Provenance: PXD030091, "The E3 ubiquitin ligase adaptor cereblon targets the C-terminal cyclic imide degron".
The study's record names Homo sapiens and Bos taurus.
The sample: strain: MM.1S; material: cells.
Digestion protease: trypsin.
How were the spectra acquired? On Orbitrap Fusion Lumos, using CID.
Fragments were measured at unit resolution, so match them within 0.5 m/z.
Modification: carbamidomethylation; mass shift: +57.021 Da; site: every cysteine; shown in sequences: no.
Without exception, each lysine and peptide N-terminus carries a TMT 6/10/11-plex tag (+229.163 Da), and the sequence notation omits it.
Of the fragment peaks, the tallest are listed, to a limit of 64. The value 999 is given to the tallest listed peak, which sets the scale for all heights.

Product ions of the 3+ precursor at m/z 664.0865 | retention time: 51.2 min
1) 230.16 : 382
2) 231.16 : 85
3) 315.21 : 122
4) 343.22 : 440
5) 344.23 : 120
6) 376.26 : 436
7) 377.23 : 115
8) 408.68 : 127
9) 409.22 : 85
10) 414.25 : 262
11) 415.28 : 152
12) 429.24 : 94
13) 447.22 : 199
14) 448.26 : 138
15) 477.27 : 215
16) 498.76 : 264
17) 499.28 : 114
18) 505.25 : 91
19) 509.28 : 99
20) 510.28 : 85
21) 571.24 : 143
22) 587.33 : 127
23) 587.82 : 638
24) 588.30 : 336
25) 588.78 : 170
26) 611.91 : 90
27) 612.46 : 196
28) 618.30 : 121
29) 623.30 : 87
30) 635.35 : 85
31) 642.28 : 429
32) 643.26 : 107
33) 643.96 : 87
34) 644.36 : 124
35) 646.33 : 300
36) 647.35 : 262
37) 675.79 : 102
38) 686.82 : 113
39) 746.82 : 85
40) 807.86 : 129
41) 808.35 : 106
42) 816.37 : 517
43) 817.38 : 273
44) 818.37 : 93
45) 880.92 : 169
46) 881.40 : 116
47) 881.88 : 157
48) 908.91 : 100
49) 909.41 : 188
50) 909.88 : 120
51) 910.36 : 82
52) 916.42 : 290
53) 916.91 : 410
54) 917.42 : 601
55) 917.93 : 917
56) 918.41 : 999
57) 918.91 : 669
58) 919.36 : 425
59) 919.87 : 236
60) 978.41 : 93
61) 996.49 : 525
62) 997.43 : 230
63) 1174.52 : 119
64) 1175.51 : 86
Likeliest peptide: GKGDKAQIEK
Confidence in the match: 0.99
Could also be: none
Molecular formula: C77[13C]16H160N18[15N]4O24
Intensity explained: 18%
Cleavages seen: 7 of 9
Order not shown by the fragments: G1-K2, G3-D4
Peak assignments: y1 (376.26) | y1 iso1 (377.23) | b4(2+) (408.68) | y5(2+) (409.22) | y2 (505.25) | b5(2+) (587.33) | y6(2+) (588.30) | y3 (618.30) | b6(2+) (623.30) | b2 (644.36) | b7(2+) (686.82) | b9(2+) (807.86) | b4 (816.37) | y6 (1174.52) | y6 iso1 (1175.51)